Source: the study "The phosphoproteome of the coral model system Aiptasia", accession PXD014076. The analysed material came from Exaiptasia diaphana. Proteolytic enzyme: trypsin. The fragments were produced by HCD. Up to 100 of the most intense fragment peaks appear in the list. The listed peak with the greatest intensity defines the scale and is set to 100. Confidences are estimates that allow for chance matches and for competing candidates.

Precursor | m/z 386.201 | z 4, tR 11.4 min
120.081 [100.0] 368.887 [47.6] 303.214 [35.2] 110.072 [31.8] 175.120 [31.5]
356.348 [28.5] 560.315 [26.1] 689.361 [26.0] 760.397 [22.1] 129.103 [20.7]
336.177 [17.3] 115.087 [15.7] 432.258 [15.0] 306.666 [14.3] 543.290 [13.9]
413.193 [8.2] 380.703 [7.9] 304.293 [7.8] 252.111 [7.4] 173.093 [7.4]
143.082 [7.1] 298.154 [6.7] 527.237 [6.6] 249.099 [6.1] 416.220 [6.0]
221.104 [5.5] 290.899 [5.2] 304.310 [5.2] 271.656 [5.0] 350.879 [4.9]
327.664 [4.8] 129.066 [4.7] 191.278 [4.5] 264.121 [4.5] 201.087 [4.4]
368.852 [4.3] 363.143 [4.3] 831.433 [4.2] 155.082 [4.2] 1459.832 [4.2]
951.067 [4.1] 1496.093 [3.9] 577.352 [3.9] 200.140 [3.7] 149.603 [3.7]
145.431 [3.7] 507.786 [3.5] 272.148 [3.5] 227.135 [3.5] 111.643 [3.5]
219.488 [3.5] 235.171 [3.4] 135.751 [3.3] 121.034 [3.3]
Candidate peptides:
1. FQHNLAAAEQEKR 0.99
Elemental formula: C66H104N22O21
Bond coverage: 9 of 12
Protein match: Rootletin-like coiled-coil domain-containing protein (A0A913X998)
Ions assigned: {"immonium H": 110.07, "int(AA-CO)": 115.09, "immonium F": 120.08, "int(AA)": 143.08, "int(AE-CO)": 173.09, "y1": 175.12, "int(AE)": 201.09, "int(HN)": 252.11, "b4++": 264.12, "y4-H2O++": 271.66, "y4-NH3++": 272.15, "y2": 303.21, "y5-H2O++": 336.18, "y6++": 380.70, "b3": 413.19, "y7++": 416.22, "y3": 432.26, "b4": 527.24, "y4-NH3": 543.29, "y4": 560.32, "y5": 689.36, "y6": 760.40, "y7": 831.43}